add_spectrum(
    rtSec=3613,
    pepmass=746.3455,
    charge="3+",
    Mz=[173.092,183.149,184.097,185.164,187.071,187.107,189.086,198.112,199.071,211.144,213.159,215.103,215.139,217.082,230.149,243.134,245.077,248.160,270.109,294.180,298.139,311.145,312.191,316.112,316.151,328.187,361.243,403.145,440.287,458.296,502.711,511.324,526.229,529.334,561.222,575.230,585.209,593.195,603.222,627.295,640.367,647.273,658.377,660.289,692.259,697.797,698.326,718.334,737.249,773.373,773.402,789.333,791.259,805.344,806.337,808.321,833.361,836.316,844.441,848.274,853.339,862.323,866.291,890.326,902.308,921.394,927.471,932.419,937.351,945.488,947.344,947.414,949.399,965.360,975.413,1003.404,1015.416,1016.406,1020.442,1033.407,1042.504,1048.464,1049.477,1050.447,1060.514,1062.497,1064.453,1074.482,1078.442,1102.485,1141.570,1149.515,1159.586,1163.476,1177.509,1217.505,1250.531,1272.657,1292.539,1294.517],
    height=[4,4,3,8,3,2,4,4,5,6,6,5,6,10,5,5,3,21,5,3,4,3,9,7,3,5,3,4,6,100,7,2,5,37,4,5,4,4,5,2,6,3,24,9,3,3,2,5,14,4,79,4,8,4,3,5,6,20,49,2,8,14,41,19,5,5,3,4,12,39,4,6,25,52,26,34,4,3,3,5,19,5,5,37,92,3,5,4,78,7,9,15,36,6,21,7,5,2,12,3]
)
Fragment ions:
248.160  y2 +TK
361.243  y3 +L
458.296  y4 +P
529.334  y5 +A
658.377  y6 +E
773.402  y7 +D
844.441  y8 +A
945.488  y9 +T
1060.514  y10 +D
1159.586  y11 +V
1272.657  y12 +L
866.291  b4
965.360  b5 +V
1078.442  b6 +L
1177.509  b7 +V
1292.539  b8 +D
230.149  y2-H2O
440.287  y4-H2O
511.324  y5-H2O
640.367  y6-H2O
927.471  y9-H2O
1042.504  y10-H2O
1141.570  y11-H2O
848.274  b4-H2O
947.344  b5-H2O
1050.447  a6
1149.515  a7
173.092  internal-TA
183.149  internal-PL-CO
185.164  internal-VL-CO
187.071  internal-AD
187.107  internal-DV-CO
189.086  internal-DT-CO
199.071  internal-DT-H2O
211.144  internal-PL
213.159  internal-VL
215.103  internal-DV
215.139  internal-LT
217.082  internal-DT
245.077  internal-DE
294.180  internal-PLT-H2O
298.139  internal-EAP
312.191  internal-PLT
316.112  internal-ADE
316.151  internal-VDT
328.187  internal-DVL
403.145  internal-DTAD
ID: RWC[+305.0682]DVLVDTADEAPLTK [high, 85%]
PTMs: glutathionylation on C3
Precursor error: +0.3 ppm
Matched intensity: 71%
Bonds covered: 12 of 16
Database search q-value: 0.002
Measured neutral mass: 2236.015 Da
Order taken from the database: R1-D4, T16-K17

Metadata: Taxon: Sordaria macrospora. Recorded for this sample: strain: R19027 (wild type); genotype: wild type; genome: PRJNA391581; material: mycelium; time: 7 days; medium: BMM liquid medium; method: trypsin digestion, pH 8. The enzyme used for digestion was trypsin.